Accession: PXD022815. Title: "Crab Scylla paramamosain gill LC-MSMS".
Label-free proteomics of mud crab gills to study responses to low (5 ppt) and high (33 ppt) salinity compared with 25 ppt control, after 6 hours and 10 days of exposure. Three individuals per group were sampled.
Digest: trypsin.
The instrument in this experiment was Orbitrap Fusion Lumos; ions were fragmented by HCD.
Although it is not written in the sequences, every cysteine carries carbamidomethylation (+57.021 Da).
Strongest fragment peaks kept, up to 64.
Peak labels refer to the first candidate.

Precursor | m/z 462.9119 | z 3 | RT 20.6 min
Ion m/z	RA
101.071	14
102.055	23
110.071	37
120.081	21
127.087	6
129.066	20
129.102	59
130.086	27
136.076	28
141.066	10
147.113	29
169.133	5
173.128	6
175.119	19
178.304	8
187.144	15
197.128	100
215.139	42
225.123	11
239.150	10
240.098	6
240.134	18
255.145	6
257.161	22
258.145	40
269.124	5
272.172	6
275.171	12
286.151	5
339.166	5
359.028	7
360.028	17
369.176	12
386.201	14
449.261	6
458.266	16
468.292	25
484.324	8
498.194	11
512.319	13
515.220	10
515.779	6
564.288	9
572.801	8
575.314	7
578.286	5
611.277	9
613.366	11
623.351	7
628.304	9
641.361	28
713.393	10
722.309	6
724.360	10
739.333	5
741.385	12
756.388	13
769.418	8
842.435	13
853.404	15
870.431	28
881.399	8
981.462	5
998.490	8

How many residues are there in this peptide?
It has 11 residues.

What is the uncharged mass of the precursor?
It is 1385.714 Da, since (m/z − 1.00728) × 3 gives that value.

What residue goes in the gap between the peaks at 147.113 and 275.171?
The spacing of 128.058 matches glutamine (Q), whose residue mass is 128.059.

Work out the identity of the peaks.
y1 = 147.113; y2 = 275.171; y7++ = 458.266; y8++ = 515.779; y9++ = 572.801; b7 = 870.431; y1-H2O = 129.102; y1-NH3 = 130.086; y2-H2O = 257.161; y2-NH3 = 258.145; y3-H2O = 386.201; y7-H2O++ = 449.261; y9-NH3++ = 564.288; b2-H2O = 225.123; b3-H2O = 339.166; b6-H2O = 739.333; b7-NH3 = 853.404; a1 = 102.055; a2 = 215.139; a7 = 842.435; internal-ERLL = 512.319; internal-NDER = 515.220; immonium Q = 101.071

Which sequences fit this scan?
ELNDERLLEQK 99%

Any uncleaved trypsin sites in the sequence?
1: after R6.